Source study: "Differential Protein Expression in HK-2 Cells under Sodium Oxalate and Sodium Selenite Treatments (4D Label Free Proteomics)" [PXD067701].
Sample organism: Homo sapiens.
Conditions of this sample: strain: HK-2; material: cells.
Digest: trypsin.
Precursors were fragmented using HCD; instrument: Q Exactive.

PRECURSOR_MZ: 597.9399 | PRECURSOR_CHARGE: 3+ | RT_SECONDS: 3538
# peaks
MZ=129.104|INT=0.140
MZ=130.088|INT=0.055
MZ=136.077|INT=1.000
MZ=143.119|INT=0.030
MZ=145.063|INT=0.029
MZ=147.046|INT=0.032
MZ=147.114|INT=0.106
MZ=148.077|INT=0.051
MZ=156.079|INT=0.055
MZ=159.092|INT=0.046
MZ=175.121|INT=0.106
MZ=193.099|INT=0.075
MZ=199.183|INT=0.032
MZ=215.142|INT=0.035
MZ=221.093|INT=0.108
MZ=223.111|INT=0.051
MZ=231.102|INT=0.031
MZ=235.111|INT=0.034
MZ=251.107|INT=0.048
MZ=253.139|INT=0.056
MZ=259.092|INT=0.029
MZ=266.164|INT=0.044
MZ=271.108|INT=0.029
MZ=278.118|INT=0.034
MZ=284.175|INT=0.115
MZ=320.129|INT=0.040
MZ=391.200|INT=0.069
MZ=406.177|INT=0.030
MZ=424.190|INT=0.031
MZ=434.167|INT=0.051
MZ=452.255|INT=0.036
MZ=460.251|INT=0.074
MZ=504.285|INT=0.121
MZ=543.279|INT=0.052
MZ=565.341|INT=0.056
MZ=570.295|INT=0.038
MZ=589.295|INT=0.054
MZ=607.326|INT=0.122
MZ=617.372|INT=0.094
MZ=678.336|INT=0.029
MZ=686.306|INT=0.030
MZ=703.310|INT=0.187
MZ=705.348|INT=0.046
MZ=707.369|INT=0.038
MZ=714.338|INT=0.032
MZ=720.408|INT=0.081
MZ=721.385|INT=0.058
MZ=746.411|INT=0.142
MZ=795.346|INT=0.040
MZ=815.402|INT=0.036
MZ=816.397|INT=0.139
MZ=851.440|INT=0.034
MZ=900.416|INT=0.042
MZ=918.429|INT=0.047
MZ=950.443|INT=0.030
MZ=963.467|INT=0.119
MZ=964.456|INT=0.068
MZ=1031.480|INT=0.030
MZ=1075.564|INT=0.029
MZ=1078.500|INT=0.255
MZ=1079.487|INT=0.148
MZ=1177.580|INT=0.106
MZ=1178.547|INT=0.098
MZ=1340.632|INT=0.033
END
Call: YGGSSYVDFLC(+57.02)C(+57.02)VHK
Reliability: almost certain, 99%
Monoisotopic mass: 1790.7756 Da | Precursor error: +12.4 ppm | Share of listed intensity explained: 51% | Cleavages seen: 11 of 14 | Protein's organism: Homo sapiens | Peptide ends: one end was not made by the enzyme
Matched peaks: 136.077: immonium Y; 1078.500: y8; 703.310: y5; 129.104: y1-H2O; 816.397: y6; 963.467: y7; 284.175: y2; 221.093: b2; 147.114: y1; 193.099: a2; 130.088: y1-NH3; 543.279: y4; 223.111: int SY-CO; 251.107: int SY; 266.164: y2-H2O; 278.118: b3; 1340.632: y10; 714.338: y11++; 145.063: int GS